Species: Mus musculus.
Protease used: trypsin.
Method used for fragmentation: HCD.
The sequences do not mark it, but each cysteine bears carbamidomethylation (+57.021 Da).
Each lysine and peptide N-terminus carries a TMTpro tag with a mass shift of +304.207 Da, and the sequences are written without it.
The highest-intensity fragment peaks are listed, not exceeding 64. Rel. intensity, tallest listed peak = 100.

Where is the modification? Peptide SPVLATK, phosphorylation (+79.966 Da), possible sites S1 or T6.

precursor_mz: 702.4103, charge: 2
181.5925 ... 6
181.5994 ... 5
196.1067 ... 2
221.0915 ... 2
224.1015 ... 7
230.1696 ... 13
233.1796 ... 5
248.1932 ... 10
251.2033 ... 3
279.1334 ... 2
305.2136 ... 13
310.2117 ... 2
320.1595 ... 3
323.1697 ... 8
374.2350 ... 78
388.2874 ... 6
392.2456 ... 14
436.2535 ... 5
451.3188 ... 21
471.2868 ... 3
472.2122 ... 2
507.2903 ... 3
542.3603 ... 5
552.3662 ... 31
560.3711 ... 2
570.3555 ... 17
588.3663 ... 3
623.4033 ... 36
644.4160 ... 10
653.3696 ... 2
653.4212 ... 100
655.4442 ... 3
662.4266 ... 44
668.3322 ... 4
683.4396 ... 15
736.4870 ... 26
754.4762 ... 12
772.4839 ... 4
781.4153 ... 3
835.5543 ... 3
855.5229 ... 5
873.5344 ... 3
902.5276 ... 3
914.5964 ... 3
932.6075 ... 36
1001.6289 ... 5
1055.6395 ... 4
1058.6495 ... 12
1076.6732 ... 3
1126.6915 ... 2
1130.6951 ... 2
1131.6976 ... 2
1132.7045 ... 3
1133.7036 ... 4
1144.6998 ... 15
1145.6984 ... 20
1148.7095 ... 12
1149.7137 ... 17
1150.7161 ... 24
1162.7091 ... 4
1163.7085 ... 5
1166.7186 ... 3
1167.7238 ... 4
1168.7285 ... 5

Modification at S1 explains y2 at 552.3662, y3 at 623.4033 and y6 at 932.6075; modification at T6 does not. Answer: S1 (S[Phospho]PVLATK).

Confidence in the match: very strong
Peak identities: y1 +K 451.32, y2 +T 552.37, y3 +A 623.40, y4 +L 736.49, y5 +V 835.55, y6 +P 932.61, b1 +S[Phospho] 472.21, b3 +PV 668.33, b4 +L 781.42, y6-H2O 914.60, b2-H3PO4 471.29, b3-H3PO4 570.36, b4-H3PO4 683.44, b5-H3PO4 754.48, b6-H3PO4 855.52, precursor-H3PO4++ 653.42, internal PVL 310.21, tag ion 305.21